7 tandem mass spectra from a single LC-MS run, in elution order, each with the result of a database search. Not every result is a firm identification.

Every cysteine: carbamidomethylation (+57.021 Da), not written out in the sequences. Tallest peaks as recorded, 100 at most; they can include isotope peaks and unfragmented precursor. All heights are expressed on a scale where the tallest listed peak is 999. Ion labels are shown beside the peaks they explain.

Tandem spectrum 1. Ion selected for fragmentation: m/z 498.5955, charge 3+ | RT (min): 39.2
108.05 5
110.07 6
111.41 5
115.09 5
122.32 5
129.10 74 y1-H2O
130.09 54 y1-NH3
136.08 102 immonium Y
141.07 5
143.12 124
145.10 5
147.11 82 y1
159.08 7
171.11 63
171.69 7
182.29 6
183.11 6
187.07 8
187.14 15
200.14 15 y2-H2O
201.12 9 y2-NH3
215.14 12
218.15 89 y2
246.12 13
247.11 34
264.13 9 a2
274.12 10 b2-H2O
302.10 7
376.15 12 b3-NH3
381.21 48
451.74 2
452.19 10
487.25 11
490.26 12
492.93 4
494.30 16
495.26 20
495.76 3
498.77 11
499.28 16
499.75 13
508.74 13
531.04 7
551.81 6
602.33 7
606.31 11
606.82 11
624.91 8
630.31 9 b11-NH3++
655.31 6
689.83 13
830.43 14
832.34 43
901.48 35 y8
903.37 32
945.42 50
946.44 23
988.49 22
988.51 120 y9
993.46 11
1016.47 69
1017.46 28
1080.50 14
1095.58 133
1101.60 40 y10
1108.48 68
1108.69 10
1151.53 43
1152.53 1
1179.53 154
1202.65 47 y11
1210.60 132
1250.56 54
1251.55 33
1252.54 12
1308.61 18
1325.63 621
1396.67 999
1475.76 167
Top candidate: QYTLSAAQREQAK - 98%
Another precursor seems to contribute: VADDTQRSELYAK/3 at m/z 499.25, with b2 at 171.11; y3 at 381.21; y4 at 494.30; y9 at 1095.58; y10 at 1210.60; y11 at 1325.63; y12 at 1396.67

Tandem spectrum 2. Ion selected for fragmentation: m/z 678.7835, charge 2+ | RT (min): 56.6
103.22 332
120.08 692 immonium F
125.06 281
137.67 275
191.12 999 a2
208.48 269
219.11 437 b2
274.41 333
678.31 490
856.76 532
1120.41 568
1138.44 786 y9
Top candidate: AFEADCNCELK - 40%

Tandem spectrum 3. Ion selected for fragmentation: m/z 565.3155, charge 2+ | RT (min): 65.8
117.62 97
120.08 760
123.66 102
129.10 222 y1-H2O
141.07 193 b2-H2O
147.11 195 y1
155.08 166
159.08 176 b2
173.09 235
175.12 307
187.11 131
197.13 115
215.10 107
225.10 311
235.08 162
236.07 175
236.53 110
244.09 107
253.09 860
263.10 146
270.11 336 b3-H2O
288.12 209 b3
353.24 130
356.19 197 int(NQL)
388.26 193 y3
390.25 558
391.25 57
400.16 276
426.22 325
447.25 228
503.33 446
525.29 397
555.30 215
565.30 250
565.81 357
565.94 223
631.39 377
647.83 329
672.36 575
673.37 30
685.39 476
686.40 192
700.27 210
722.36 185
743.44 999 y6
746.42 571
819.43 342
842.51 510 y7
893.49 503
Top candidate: ASEVNQLLQK - 80%
Another precursor seems to contribute: EAANSCDQFFVNHR/3 at m/z 565.58, with y1 at 175.12; y3 at 426.22; y4 at 525.29; y5 at 672.36; y6 at 819.43

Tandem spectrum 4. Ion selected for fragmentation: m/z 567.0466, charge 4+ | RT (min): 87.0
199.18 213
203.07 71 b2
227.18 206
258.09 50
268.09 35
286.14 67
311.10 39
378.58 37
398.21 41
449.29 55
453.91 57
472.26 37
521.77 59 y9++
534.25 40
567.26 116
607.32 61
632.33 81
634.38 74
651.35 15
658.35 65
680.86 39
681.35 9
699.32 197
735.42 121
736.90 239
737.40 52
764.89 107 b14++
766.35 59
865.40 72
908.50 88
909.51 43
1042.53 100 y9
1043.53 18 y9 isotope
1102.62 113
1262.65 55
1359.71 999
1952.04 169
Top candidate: SDLPDNVRNVLPAHAQDIYK - 60%

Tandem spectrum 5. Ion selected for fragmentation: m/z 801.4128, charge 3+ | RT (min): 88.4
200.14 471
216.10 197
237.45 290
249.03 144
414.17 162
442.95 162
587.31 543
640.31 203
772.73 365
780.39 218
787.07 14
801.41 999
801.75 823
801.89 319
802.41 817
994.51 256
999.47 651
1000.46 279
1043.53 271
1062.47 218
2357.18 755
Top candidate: no reliable match

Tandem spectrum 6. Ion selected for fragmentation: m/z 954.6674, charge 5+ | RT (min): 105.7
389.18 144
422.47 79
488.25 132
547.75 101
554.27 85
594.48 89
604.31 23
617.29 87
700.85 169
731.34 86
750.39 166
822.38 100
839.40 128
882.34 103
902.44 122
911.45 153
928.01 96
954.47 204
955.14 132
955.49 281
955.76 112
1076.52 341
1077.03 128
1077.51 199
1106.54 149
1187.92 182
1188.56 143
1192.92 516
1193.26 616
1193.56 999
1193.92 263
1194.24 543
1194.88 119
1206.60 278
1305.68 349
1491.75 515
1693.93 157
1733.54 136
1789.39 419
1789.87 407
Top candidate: unknown

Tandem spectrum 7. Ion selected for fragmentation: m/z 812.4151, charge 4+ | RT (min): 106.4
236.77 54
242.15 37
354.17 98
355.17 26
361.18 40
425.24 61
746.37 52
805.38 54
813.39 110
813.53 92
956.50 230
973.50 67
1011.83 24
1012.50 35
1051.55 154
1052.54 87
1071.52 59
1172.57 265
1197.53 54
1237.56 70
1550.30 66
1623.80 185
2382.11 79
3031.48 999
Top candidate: unassigned

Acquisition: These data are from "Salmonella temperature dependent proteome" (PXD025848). The analysed material came from Salmonella enterica subsp. enterica serovar Typhimurium str. 14028S. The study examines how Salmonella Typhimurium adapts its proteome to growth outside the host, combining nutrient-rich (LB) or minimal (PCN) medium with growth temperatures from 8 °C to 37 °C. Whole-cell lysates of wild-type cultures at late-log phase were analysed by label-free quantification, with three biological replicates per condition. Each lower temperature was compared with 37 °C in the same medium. Peptides were produced with trypsin as the protease. Acquired on Q Exactive.